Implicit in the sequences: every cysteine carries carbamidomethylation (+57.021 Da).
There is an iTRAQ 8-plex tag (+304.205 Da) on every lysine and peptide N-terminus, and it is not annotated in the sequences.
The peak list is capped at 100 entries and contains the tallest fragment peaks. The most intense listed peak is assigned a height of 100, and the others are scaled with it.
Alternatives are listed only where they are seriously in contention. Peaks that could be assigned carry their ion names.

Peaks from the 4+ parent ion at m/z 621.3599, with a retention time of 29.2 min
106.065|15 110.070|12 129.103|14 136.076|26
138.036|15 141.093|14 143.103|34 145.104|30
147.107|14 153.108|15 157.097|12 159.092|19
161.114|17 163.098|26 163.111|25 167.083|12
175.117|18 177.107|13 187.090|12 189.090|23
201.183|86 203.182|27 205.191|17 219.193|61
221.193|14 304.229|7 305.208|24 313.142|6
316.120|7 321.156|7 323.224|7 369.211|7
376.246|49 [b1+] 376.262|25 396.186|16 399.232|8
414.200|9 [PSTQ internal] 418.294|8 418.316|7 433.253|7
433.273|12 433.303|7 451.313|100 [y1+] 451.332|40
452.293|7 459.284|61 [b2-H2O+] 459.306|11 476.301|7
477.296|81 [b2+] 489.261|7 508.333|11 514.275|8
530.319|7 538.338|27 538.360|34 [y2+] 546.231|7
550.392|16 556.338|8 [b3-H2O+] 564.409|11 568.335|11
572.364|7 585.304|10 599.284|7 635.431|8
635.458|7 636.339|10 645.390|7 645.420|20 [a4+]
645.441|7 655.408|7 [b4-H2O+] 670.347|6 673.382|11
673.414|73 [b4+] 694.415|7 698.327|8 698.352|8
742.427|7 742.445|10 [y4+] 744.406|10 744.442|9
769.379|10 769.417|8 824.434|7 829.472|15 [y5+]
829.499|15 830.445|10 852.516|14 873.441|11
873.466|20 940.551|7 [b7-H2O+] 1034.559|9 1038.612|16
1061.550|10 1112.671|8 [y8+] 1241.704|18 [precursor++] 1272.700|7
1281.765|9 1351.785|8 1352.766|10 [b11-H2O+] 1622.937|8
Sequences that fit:
1. ATPVPSTQQGVALVSGFSK - 90%
Precursor error: +2.1 ppm
Share of listed intensity explained: 30%
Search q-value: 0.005

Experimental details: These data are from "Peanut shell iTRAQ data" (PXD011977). The sample derives from Arachis hypogaea. Experimental condition: run type: fraction series; material: shell; extract: high-pH reversed-phase peptide fraction; itraq channels: mixed treatment conditions. Protease used: trypsin. Spectra were acquired on TripleTOF 5600.